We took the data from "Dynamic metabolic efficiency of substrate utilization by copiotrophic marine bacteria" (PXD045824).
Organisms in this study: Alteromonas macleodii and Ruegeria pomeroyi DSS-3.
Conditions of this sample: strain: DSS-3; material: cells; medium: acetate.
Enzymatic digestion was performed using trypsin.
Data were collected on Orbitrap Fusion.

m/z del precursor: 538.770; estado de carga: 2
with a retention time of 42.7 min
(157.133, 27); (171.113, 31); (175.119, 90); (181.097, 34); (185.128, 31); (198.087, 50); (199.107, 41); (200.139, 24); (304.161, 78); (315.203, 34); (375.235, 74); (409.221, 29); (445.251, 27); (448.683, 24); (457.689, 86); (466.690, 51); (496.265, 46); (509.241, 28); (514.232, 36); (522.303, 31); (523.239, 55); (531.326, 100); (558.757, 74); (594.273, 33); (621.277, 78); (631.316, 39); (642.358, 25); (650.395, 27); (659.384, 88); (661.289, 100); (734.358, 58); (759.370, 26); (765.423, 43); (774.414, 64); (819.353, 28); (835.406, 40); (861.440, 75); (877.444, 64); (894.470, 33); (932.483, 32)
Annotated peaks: 531.33 = y5 | 175.12 = y1 | 659.38 = y6 | 861.44 = y8 | 375.24 = y3 | 774.41 = y7 | 198.09 = b3-H2O | 932.48 = y9 | 642.36 = y6-NH3
Candidate peptides:
- GSASDQGVSLR: confident, 99%
PTMs: none; Molecular formula: C42H73N15O18; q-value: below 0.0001; Source protein: RNase NYN domain-containing protein (SPO0464, Q5LW78); Neutral mass: 1075.525 Da